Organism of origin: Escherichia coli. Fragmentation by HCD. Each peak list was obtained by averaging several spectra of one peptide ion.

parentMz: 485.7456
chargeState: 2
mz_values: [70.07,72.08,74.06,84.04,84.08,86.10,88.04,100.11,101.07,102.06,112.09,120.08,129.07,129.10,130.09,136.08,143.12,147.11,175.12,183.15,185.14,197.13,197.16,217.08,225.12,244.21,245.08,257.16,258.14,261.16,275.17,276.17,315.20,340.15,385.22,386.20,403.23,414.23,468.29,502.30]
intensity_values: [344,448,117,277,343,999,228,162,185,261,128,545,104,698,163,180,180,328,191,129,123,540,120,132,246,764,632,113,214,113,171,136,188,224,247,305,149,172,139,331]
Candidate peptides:
1. Q(-17.03)LDEVQQK, confident, 99%
PTMs: cyclisation to pyroglutamate on Q1
Elemental formula: C41H67N11O16
Monoisotopic mass: 969.4767 Da
Intensity explained: 58%
Protein match: Protein HemX (hemX, P09127)
Residues: 114-121
Protein's organism: Escherichia coli
Order taken from the database: Q1-L2
Peak identities:
mz,ion
147.11,y1
275.17,y2
403.23,y3
502.30,y4
225.12,b2
340.15,b3
129.10,y1-H2O
130.09,y1-NH3
257.16,y2-H2O
258.14,y2-NH3
385.22,y3-H2O
386.20,y3-NH3
84.04,a1
197.13,a2
72.08,Imm-V
84.08,Imm-K-NH3
86.10,Imm-L/I
88.04,Imm-D
101.07,Imm-Q
102.06,Imm-E